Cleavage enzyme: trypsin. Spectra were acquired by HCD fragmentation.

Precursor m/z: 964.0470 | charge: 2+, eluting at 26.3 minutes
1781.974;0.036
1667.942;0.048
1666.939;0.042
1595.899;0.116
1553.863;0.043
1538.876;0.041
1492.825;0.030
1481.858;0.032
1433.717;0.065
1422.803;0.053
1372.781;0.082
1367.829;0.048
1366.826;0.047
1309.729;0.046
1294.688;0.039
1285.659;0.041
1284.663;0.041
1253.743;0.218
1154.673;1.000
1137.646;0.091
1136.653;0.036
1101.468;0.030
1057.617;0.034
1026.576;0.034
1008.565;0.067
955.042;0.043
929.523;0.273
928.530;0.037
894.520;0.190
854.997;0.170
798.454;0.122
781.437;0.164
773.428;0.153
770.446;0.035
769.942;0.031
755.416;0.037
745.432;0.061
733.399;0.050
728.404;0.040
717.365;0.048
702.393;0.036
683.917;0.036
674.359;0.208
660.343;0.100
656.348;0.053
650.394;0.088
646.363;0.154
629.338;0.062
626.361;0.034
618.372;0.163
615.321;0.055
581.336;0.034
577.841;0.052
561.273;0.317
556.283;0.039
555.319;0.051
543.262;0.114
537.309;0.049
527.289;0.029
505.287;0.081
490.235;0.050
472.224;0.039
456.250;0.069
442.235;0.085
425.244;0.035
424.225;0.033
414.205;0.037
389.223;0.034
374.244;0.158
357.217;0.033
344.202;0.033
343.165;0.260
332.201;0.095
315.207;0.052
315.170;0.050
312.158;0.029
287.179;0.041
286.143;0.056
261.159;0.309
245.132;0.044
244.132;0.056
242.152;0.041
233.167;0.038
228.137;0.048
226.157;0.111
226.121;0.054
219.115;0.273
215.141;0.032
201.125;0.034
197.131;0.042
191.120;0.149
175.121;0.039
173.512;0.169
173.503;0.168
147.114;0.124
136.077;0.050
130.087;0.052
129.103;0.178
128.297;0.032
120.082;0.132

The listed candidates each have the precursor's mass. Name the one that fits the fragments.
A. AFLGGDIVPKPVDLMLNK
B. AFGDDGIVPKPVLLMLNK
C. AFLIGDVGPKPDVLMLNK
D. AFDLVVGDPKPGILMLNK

Option A, AFLGGDIVPKPVDLMLNK. Tally of matched b and y ions: 30 for A, 12 for B, 20 for C and 13 for D.

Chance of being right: 99%
Assignments: 147.114 is y1, 261.159 is y2, 374.244 is y3, 505.287 is y4, 618.372 is y5, 733.399 is y6, 929.523 is y8, 1057.617 is y9, 1154.673 is y10, 577.841 is y10²⁺, 1253.743 is y11, 1366.826 is y12, 683.917 is y12²⁺, 1481.858 is y13, 1538.876 is y14, 769.942 is y14²⁺, 1595.899 is y15, 798.454 is y15²⁺, 854.997 is y16²⁺, 928.530 is y17²⁺, 219.115 is b2, 332.201 is b3, 389.223 is b4, 561.273 is b6, 674.359 is b7, 773.428 is b8, 1309.729 is b13, 1422.803 is b14, 1553.863 is b15, 1666.939 is b16, 129.103 is y1-H2O, 130.087 is y1-NH3, 244.132 is y2-NH3, 357.217 is y3-NH3, 1136.653 is y10-H2O, 1137.646 is y10-NH3, 543.262 is b6-H2O, 656.348 is b7-H2O, 755.416 is b8-H2O, 646.363 is b13-H2O²⁺, 191.120 is a2, 745.432 is a8, 955.042 is p-H2O²⁺, 197.131 is internal VP, 226.157 is internal PK, 228.137 is internal LN, 245.132 is internal LM, 286.143 is internal GDI, 312.158 is internal PVD, 343.165 is internal LGGD, 425.244 is internal DIVP, 537.309 is internal PKPVD, 556.283 is internal PVDLM, 650.394 is internal PKPVDL, 120.082 is F immonium, 770.446 is y14²⁺ 13C, 1367.829 is y12 13C, 1667.942 is b16 13C